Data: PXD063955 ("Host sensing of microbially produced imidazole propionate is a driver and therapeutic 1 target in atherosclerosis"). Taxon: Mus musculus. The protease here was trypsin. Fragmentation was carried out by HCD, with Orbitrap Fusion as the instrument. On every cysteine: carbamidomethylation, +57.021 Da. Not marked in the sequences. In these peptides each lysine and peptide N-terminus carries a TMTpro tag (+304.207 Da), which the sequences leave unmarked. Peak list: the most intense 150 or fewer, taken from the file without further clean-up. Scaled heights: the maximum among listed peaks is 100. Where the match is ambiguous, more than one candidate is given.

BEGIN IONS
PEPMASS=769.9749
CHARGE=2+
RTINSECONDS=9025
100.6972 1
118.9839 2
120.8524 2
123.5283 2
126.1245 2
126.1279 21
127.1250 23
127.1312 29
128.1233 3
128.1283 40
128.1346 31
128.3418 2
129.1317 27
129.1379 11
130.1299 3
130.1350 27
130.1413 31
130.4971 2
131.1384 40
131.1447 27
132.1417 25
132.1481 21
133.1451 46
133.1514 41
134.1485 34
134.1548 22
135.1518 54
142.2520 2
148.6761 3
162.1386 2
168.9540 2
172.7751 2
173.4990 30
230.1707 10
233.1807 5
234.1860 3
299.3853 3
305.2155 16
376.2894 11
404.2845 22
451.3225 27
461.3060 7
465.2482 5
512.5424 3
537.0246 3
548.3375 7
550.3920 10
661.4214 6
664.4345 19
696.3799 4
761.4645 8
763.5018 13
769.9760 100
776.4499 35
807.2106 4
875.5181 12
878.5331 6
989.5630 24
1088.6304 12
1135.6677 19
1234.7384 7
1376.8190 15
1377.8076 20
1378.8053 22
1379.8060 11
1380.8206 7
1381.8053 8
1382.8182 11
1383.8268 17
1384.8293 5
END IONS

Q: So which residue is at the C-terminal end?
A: Lysine (K)

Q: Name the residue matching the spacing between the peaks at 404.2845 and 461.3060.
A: With a residue mass of 57.0215, glycine (G) matches the gap of 57.0215.

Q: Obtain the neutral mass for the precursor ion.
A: Subtract 1.00728 from the m/z and multiply the result by 2: 1537.935 Da.

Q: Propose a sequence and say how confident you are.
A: VGSLDVNVK
Confidence in the match: 99%
Alternatives: -

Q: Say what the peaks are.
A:
reporter	126.1245
reporter	126.1279
reporter	127.1250
reporter	127.1312
reporter	128.1233
reporter	128.1283
reporter	128.1346
reporter	129.1317
reporter	129.1379
reporter	130.1299
reporter	130.1350
reporter	130.1413
reporter	131.1384
reporter	131.1447
reporter	132.1417
reporter	132.1481
reporter	133.1451
reporter	133.1514
reporter	134.1485
reporter	134.1548
reporter	135.1518
intact tag	305.2155
a1	376.2894
b1	404.2845
y1	451.3225
b2	461.3060
b3	548.3375
y2	550.3920
b4	661.4214
y3	664.4345
precursor-NH3++	761.4645
y4	763.5018
precursor++	769.9760
b5	776.4499
b6	875.5181
y5	878.5331
b7	989.5630
b8	1088.6304
y8	1135.6677